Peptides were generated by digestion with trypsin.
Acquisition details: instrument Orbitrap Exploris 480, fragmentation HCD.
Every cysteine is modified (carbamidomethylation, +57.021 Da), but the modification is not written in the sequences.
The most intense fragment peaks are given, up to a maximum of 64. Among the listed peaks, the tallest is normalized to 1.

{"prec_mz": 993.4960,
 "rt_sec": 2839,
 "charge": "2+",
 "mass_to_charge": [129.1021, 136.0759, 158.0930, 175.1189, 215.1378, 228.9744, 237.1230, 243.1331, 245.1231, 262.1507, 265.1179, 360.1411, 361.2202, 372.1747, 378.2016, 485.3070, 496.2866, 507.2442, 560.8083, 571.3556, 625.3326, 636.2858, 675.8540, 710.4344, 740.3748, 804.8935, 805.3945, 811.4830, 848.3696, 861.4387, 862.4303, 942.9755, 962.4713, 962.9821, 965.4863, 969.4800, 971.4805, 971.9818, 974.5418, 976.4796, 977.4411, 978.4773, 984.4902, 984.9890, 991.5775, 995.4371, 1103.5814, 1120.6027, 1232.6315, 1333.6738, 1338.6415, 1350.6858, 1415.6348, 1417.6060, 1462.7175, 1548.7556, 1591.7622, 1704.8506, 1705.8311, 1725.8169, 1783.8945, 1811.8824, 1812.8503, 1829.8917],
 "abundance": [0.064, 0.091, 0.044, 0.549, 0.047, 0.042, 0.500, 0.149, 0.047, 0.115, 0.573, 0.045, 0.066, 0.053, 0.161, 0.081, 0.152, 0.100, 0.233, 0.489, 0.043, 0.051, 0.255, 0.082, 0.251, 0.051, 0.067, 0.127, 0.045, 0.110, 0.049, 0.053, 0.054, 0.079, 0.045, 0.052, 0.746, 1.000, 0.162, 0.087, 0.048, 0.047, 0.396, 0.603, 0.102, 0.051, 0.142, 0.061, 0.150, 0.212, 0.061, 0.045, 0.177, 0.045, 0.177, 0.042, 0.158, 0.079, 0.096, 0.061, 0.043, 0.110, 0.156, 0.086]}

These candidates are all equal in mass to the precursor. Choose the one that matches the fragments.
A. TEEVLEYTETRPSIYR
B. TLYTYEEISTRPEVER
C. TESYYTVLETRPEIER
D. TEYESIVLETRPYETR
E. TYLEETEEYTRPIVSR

Answer: E

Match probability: 0.99
Peaks accounted for: 136.0759 -> imm. Y | 158.0930 -> y(1)-NH3 | 175.1189 -> y(1) | 215.1378 -> LE-CO internal | 237.1230 -> a(2) | 243.1331 -> LE internal | 245.1231 -> y(2)-NH3 | 262.1507 -> y(2) | 265.1179 -> b(2) | 360.1411 -> EET internal | 361.2202 -> y(3) | 372.1747 -> LEE internal | 378.2016 -> b(3) | 496.2866 -> y(8)++ | 507.2442 -> b(4) | 560.8083 -> y(9)++ | 571.3556 -> y(5) | 625.3326 -> y(10)++ | 636.2858 -> b(5) | 675.8540 -> y(11)++ | 710.4344 -> y(6)-NH3 | 740.3748 -> y(12)++ | 804.8935 -> y(13)++ | 805.3945 -> y(13)++ isotope | 811.4830 -> y(7)-NH3 | 848.3696 -> b(7)-H2O | 861.4387 -> y(14)++ | 942.9755 -> y(15)++ | 974.5418 -> y(8)-NH3 | 984.4902 -> precursor-H2O++ | 984.9890 -> precursor-NH3++ | 991.5775 -> y(8) | 1103.5814 -> y(9)-NH3 | 1120.6027 -> y(9) | 1232.6315 -> y(10)-NH3 | 1333.6738 -> y(11)-NH3 | 1415.6348 -> b(11) | 1462.7175 -> y(12)-NH3 | 1591.7622 -> y(13)-NH3 | 1704.8506 -> y(14)-NH3 | 1811.8824 -> b(15)